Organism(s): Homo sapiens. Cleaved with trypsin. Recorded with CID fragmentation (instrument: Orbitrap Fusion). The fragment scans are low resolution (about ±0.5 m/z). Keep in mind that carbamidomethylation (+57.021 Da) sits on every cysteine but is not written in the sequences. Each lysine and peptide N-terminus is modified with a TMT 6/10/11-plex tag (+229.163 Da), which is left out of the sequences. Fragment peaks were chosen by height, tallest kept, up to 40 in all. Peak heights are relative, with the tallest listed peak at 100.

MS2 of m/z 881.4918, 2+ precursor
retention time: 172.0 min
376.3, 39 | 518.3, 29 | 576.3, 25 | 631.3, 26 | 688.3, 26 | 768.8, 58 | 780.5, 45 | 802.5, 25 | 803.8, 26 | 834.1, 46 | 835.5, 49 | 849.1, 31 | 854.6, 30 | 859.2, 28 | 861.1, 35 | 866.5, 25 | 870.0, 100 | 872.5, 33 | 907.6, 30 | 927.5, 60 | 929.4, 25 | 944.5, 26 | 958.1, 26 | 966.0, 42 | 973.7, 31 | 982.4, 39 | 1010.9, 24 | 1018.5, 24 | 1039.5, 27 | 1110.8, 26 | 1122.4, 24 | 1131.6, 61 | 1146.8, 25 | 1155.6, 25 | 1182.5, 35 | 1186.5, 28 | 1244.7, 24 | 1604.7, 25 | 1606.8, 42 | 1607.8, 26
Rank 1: CQLGFFGFSIK - 99%
Mass error: +0.1 ppm; Share of listed intensity explained: 37%; Backbone bonds with an ion: 8 of 10; Source protein: Laminin subunit gamma-3 (LAMC3, Q9Y6N6); Protein positions: 950-960; Taxon: Homo sapiens; Residues whose order the peaks leave open: C1-Q2, S9-I10
Annotated peaks: y1 at 376.3, y3 at 576.3, y5 at 780.5, y6 at 927.5, y8 at 1131.6, y9 at 1244.7, b2 at 518.3, b3 at 631.3, b4 at 688.3, b5 at 835.5, b6 at 982.4, b7 at 1039.5, b8 at 1186.5, parent-18^2 at 872.5